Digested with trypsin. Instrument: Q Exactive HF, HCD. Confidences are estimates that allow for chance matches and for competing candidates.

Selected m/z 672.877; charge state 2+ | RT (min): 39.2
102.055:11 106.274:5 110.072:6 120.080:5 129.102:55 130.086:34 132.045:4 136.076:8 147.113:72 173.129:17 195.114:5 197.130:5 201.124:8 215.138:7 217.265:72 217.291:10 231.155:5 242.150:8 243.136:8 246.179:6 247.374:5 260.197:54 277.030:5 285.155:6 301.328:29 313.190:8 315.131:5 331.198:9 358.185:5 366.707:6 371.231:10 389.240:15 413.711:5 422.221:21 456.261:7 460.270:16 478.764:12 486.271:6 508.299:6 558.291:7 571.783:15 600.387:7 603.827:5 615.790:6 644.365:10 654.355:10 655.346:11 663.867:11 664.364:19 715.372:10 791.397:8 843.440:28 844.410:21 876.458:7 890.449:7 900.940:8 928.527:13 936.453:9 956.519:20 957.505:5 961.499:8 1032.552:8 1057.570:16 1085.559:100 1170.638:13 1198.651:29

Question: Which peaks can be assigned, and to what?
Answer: 102.055 is imm E; 129.102 is y1-18; 130.086 is y1-17; 147.113 is y1; 173.129 is a2; 201.124 is b2; 215.138 is internal-LE-28; 242.150 is internal-QL; 243.136 is internal-LE; 260.197 is y2; 285.155 is b5-18(2+); 358.185 is b6(2+); 371.231 is y3-18; 389.240 is y3; 413.711 is b7-17(2+); 422.221 is b7(2+); 478.764 is b8(2+); 486.271 is b4; 508.299 is y8(2+); 663.867 is prec-18(2+); 664.364 is prec-17(2+); 715.372 is b6; 843.440 is b7; 928.527 is a8; 956.519 is b8; 1057.570 is a9; 1085.559 is b9; 1198.651 is b10

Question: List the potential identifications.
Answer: SLERTQQLELK - 99%

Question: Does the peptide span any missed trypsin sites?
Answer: The peptide has 1, after R4.

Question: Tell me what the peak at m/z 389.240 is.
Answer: The ion y3 accounts for m/z 389.240: the last 3 residues (ELK), charge 1+.

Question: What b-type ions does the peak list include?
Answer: b2, b4, b6, b7, b8, b9 and b10.

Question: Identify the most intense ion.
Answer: Peak m/z 1085.559 -> b9: the first 9 residues (SLERTQQLE), charge 1+.